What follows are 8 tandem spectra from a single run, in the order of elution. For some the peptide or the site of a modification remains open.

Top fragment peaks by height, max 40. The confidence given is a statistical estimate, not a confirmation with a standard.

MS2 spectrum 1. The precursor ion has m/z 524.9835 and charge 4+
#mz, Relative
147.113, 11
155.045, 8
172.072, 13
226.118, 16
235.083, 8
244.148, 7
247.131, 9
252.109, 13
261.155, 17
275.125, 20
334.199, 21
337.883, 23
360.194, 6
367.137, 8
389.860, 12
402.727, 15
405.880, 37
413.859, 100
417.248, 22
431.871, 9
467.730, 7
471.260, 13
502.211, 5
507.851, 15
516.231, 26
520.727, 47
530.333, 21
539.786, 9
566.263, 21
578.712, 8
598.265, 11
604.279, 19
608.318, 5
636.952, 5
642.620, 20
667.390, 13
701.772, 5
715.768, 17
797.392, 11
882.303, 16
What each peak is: y1 +K (147.113), y2 +N (261.155), y4 +GV (417.248), y5 +L (530.333), y6 +H (667.390), y6^2 (334.199), y7^2 +H (402.727), y8^2 +H (471.260), y9^2 +H (539.786), y9^3 (360.194), y10^2 +H (608.318), y10^3 (405.880), y15^3 (604.279), y16^3 +D (642.620), b2 +GN (172.072), b8 (882.303), b10^2 +HH (578.712), b12^2 +HH (715.768), b2-17 (155.045), precursor-17^4 (520.727), internal-HH-28 (247.131), internal-HN (252.109), internal-HH (275.125), internal-N[+0.9840]HN (367.137)
Candidate: GNDN[+0.9840]HNNDHHHHHLGVNK
Estimated confidence: long shot
Other contenders: GNDNHN[+0.9840]NDHHHHHLGVNK [long shot]; GNDNHNN[+0.9840]DHHHHHLGVNK [long shot]

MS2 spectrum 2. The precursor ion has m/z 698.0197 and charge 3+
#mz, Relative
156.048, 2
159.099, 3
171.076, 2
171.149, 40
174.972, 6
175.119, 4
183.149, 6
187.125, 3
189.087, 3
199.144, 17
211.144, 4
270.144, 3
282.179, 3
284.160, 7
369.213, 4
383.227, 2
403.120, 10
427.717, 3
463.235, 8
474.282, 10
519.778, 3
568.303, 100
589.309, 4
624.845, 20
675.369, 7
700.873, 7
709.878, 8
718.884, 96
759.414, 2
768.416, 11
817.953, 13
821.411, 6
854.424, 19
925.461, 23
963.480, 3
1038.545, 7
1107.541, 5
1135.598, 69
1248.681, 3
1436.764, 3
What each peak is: y1 +R (175.119), y4 +NGK (474.282), y5 +D (589.309), y8 +HQA (925.461), y8^2 (463.235), y9 +L (1038.545), y9^2 (519.778)
Candidate: GPGQ[+0.9840]GFQRPQLHQADNGKR
Estimated confidence: long shot
Other contenders: GPGQGFQ[+0.9840]RPQLHQADNGKR [long shot]; GPGQGFQRPQ[+0.9840]LHQADNGKR [long shot]

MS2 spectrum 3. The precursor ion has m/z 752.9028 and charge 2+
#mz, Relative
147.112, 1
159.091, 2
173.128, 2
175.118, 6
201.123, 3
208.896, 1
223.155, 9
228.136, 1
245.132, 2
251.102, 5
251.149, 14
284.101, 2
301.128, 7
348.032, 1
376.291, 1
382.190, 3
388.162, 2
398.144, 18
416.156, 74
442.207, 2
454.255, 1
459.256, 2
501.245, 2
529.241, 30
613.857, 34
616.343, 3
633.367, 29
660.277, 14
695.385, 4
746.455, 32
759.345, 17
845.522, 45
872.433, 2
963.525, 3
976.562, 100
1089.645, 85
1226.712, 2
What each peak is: y1 +R (175.118), y5 (633.367), y6 +L (746.455), y7 +V (845.522), y8 +M (976.562), y9 +L (1089.645), y10 +H (1226.712), y10^2 (613.857), y11^2 +Y (695.385), b3 +DYH (416.156), b4 +L (529.241), b5 +M (660.277), b6 +V (759.345), b7 +L (872.433), y5-17 (616.343), b3-18 (398.144), a2 (251.102), a3 (388.162), a4 (501.245), internal-HL-28 (223.155), internal-LM (245.132), internal-HL (251.149), internal-YH (301.128), internal-HLM (382.190), internal-LPTF (459.256)
Candidate: DYHLMVLPTFLR
Estimated confidence: near certain
PTMs: none

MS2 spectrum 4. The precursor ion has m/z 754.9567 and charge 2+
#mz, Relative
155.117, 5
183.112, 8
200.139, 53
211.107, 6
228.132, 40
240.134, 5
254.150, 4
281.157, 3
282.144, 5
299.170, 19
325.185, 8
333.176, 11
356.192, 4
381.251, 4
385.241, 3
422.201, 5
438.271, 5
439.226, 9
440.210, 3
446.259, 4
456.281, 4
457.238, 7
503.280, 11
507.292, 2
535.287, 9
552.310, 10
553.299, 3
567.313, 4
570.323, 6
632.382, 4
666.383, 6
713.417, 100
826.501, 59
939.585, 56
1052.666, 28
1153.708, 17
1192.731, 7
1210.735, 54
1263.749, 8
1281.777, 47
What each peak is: y9 (1153.708), y10 +G (1210.735), y11 +A (1281.777), b2 +LN (228.132), b3 +A (299.170), b4 +G (356.192), b2-17 (211.107), b3-18 (281.157), b3-17 (282.144), a2 (200.139)
Candidate: LNAGIQ[+0.9840]IRPKKNR
Estimated confidence: toss-up
Other contenders: LNAGIQIRPKKN[+0.9840]R [long shot]

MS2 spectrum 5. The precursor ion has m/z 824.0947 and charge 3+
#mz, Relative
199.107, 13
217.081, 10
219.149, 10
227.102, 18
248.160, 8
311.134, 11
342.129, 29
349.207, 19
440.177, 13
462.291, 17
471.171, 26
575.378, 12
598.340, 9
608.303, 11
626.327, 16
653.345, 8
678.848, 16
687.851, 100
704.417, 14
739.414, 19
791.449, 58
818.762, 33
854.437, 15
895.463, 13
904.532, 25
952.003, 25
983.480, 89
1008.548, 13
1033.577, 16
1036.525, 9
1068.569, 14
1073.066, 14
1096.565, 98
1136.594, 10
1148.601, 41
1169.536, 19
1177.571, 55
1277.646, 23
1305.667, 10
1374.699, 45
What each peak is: none
Candidate: none found

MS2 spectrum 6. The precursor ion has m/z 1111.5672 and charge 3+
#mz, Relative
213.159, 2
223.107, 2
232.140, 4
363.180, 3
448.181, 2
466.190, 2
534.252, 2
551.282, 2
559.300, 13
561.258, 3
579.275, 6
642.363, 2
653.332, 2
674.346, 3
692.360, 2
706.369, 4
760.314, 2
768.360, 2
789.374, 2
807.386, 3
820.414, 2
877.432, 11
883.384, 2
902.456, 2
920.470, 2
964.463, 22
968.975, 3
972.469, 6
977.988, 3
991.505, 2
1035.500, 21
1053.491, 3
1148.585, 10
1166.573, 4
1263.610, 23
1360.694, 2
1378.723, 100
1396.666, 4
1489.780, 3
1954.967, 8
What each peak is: none
Candidate: not identified

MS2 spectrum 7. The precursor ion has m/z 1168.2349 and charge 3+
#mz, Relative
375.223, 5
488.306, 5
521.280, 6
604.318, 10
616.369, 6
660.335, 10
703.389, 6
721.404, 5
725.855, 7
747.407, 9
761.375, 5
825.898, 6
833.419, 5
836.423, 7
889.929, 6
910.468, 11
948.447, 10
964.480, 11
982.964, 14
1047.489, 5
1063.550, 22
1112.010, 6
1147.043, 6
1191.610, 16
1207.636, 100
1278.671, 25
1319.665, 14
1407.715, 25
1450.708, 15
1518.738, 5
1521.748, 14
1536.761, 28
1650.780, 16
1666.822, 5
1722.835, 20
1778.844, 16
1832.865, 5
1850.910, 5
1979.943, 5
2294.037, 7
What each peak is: y3 +DIK (375.223), y4 +L (488.306), y5 +Q (616.369), y6 +M (747.407), y7 +Y (910.468), y10 +PSL (1207.636), y10^2 (604.318), y11 +A (1278.671), y12 +E (1407.715), y13 +E (1536.761), y14 +W (1722.835), y15 +Q (1850.910), y16 +E (1979.943), b5 (521.280), b7 +TV (721.404), b8 +D (836.423), b9 +Q (964.480), b10 +V (1063.550), b11 +Q (1191.610), b12 +Q (1319.665), b12^2 (660.335), b13 +M (1450.708), b13^2 (725.855), b14 +A (1521.748), b14^2 (761.375), b15 +E (1650.780), b15^2 (825.898), b16 +Q (1778.844), b16^2 (889.929), b17^2 +W (982.964), b18^2 +E (1047.489), b19^2 +E (1112.010), b20 +A (2294.037), y13-18 (1518.738), y15-18 (1832.865), y19-17^2 (1147.043), b7-18 (703.389)
Candidate: NVHGITVDQVQQMAEQWEEAPSLYMQLDIK as its M+2 isotope
Estimated confidence: near certain
PTMs: none

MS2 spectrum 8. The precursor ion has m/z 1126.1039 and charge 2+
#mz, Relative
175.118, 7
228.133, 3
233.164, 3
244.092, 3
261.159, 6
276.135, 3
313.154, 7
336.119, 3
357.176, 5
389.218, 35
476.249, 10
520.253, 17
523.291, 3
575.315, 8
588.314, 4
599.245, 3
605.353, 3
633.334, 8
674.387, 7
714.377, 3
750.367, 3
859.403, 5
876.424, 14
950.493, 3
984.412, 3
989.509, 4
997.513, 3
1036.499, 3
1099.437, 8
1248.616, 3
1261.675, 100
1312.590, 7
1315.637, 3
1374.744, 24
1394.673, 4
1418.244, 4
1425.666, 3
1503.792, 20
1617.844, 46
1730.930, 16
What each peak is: y5 (476.249), y6 +V (575.315), y7 +V (674.387), y9 +FE (950.493), y12 +PTI (1261.675), y13 +L (1374.744), y14 +E (1503.792), y15 +N (1617.844), y16 +I (1730.930), b2 +LF (261.159), b3 +Q (389.218), b4 +M (520.253), b5 +I (633.334), b7 +NE (876.424), b8 +L (989.509), y10-18^2 (523.291), b7-17 (859.403), a2 (233.164), internal-IN (228.133), internal-NE (244.092), internal-FQ (276.135), internal-INE (357.176)
Candidate: LFQMINELPTIFEVVSGNAK as its M+1 isotope
Estimated confidence: very likely
PTMs: none

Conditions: The sample is from Arabidopsis thaliana. Proteolytic enzyme: trypsin.